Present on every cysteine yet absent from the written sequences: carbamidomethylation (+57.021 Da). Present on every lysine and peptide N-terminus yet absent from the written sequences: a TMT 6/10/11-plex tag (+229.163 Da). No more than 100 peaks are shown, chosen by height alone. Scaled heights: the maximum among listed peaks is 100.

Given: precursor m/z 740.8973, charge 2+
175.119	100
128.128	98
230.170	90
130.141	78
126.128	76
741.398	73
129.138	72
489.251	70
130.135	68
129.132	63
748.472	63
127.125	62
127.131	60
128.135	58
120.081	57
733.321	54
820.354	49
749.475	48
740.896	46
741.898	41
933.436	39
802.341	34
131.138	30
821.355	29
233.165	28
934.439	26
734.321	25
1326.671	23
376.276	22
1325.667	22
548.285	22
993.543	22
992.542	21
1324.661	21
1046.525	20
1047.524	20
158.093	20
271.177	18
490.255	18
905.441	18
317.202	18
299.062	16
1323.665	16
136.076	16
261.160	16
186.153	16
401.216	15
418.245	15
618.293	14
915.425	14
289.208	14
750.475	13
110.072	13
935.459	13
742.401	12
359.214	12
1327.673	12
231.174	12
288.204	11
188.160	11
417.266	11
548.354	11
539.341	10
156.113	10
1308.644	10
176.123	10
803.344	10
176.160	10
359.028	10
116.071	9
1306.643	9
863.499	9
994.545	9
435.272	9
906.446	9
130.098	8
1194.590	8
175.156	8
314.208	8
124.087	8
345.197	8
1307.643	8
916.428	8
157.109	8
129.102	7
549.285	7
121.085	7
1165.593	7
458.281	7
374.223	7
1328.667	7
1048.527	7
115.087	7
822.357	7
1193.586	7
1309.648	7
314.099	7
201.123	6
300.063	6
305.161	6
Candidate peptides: {"SGDQ[+0.9840]DSILFIR": 0.99}
Elemental formula: C62[13C]4H106N15[15N]O22
Matched intensity: 82%
From protein: Myosin-binding protein H (Mybph, P70402)
Position in protein: 230-240
Organism: Mus musculus
Observed mass: 1479.780 Da
Residues the ladder does not order: none
Ion assignments: 120.081 is F immonium, 121.085 is F immonium M+1, 126.128 is tag reporter, 127.125 is tag reporter, 127.131 is tag reporter, 128.128 is tag reporter, 128.135 is tag reporter, 129.132 is tag reporter, 129.138 is tag reporter, 130.135 is tag reporter, 130.141 is tag reporter, 131.138 is tag reporter, 157.109 is y1-H2O, 158.093 is y1-NH3, 175.119 is y1, 176.123 is y1 M+1, 201.123 is int SI, 230.170 is cleaved tag, 231.174 is cleaved tag M+1, 233.165 is int LF-CO, 261.160 is int LF, 271.177 is y2-NH3, 288.204 is y2, 289.208 is a1, 314.208 is int SIL, 317.202 is b1, 374.223 is b2, 418.245 is y3-NH3, 435.272 is y3, 489.251 is b3, 490.255 is b3 M+1, 548.354 is y4, 618.293 is b4, 733.321 is b5, 734.321 is b5 M+1, 740.896 is p^2, 741.398 is p^2 M+1, 741.898 is p^2 M+2, 742.401 is p^2 M+3, 748.472 is y6, 749.475 is y6 M+1, 750.475 is y6 M+2, 802.341 is b6-H2O, 803.344 is b6-H2O M+1, 820.354 is b6, 821.355 is b6 M+1, 822.357 is b6 M+2, 863.499 is y7, 905.441 is a7, 906.446 is a7 M+1, 915.425 is b7-H2O, 916.428 is b7-H2O M+1, 933.436 is b7, 934.439 is b7 M+1, 992.542 is y8, 993.543 is y8 M+1, 994.545 is y8 M+2, 1046.525 is b8, 1047.524 is b8 M+1, 1048.527 is b8 M+2, 1165.593 is a9, 1193.586 is b9, 1194.590 is b9 M+1

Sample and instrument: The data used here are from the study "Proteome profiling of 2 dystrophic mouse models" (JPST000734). Sample from Mus musculus. Conditions of this sample: strain: C57BL/6 background; material: tibialis anterior muscle; health: mixed: healthy and Duchenne muscular dystrophy models; multiplexed genotypes: wild type, mdx, mdx52 (3 mice each); fraction: IEF fraction 14. Proteins were subjected to digestion with trypsin. Instrument: Q Exactive (fragmentation by HCD).